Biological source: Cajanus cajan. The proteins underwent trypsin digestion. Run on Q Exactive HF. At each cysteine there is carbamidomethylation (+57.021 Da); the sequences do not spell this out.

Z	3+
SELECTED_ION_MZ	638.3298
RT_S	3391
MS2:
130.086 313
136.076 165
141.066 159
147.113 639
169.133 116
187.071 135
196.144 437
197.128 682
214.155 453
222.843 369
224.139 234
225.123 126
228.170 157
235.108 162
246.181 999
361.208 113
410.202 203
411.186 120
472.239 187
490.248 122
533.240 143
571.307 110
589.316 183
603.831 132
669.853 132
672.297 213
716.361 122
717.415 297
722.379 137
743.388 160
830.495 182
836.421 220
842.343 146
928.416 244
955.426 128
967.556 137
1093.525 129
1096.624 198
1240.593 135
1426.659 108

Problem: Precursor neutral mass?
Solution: With 1.00728 as the proton mass, (m/z − 1.00728) × 3 = 1911.968 Da.

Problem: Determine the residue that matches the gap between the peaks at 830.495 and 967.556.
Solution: Taking the difference yields 137.061, in agreement with histidine (H), residue mass 137.059.

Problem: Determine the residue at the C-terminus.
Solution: K = lysine.

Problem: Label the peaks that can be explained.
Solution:
y1	147.113
y2	246.181
y3	361.208
y4	490.248
y5	589.316
y6	717.415
y7	830.495
y8	967.556
y11++	669.853
y12++	743.388
y14++	836.421
y1-NH3	130.086
y2-H2O	228.170
y4-H2O	472.239
y5-H2O	571.307
y10-NH3++	603.831
b2-H2O	224.139
b2-NH3	225.123
b4-H2O	410.202
b4-NH3	411.186
b6-H2O	672.297
b8-H2O	928.416
b9-H2O++	533.240
a2	214.155
internal AD	187.071

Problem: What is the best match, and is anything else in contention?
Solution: QLADFDQQHIKVEDVK
Certainty: 0.99

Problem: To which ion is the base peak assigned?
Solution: At m/z 246.181 the ion is y2, which denotes the last 2 residues (VK), charge 1+.

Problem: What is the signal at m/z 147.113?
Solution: m/z 147.113 corresponds to y1, i.e. the last residue (K), charge 1+.

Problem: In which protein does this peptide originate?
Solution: Tripeptidyl-peptidase 2 (KK1_016535, A0A151T4Q0), residues 180 to 195.